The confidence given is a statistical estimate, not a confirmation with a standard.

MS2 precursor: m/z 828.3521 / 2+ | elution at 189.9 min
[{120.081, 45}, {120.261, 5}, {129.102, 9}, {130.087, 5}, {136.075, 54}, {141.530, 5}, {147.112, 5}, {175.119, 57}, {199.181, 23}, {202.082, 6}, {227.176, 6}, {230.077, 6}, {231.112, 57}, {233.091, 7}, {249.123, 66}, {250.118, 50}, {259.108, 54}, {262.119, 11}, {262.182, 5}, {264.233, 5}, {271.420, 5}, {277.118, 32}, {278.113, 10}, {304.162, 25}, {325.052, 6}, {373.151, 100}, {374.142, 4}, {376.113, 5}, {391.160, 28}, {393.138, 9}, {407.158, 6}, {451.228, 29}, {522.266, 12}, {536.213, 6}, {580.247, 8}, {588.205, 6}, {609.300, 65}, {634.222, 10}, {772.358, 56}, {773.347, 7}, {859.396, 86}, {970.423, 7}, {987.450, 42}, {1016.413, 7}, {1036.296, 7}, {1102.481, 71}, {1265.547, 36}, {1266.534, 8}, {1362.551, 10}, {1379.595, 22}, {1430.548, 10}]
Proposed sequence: EFNYDQSYSAFER, 99%
Protein: Methyltransferase domain-containing protein (TRIADDRAFT_56139, B3RXA4)
Residues: 9-21
Measured neutral mass: 1654.690 Da
Residues the ladder does not order: E1-F2
Annotated peaks:
120.081 → F immonium
136.075 → Y immonium
175.119 → y1
249.123 → a2
250.118 → internal NY-CO
259.108 → b2-H2O
262.119 → internal FN
277.118 → b2
278.113 → internal NY
304.162 → y2
373.151 → b3-H2O
391.160 → b3
393.138 → internal NYD
407.158 → internal YDQ
451.228 → y3
522.266 → y4
536.213 → b4-H2O
609.300 → y5
772.358 → y6
859.396 → y7
970.423 → y8-NH3
987.450 → y8
1102.481 → y9
1265.547 → y10
1362.551 → y11-NH3
1379.595 → y11

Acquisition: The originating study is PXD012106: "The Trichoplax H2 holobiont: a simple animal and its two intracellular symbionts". The sample was obtained from Trichoplax sp. H2. The sample: material: whole animals. The peptides come from proteins digested with trypsin. The mass spectrometer used was Q Exactive, with HCD as the fragmentation method.